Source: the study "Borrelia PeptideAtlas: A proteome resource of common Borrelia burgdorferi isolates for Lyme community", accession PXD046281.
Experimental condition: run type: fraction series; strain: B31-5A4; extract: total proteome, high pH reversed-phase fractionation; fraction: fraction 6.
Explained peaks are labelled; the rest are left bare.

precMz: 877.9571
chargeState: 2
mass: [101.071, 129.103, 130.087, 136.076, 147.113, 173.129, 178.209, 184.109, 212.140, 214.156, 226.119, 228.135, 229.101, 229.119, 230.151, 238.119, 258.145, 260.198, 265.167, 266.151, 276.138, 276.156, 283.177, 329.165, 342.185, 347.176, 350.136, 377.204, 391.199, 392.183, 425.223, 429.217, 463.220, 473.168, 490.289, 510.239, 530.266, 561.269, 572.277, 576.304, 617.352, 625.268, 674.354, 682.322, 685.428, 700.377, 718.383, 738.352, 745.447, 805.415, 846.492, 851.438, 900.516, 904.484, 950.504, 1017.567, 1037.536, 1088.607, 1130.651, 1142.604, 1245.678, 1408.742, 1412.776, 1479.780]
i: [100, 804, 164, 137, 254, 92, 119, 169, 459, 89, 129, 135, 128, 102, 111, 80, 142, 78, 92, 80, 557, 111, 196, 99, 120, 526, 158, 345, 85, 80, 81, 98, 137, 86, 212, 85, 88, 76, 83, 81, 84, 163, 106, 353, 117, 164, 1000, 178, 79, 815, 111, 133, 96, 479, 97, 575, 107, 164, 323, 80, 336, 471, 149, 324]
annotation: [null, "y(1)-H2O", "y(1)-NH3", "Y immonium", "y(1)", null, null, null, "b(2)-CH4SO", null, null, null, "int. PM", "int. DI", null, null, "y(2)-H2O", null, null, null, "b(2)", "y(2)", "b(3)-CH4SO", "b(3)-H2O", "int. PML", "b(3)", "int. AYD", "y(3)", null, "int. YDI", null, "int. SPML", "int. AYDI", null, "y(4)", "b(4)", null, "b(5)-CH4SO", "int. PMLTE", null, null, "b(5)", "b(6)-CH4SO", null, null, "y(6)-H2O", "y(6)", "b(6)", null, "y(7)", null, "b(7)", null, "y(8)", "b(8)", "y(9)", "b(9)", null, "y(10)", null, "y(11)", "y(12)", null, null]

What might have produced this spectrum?
M(ox)KAYDIIVSPMLTEK (prob. 0.99)

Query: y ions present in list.
y1, y2, y3, y4, y6, y7, y8, y9, y10, y11 and y12.

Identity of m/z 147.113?
At m/z 147.113 the ion is y(1), which denotes the last residue (K), charge 1+.

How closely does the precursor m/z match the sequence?
Computed m/z 877.9570, giving +0.1 ppm error.

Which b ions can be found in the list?
b2, b3, b4, b5, b6, b7, b8 and b9.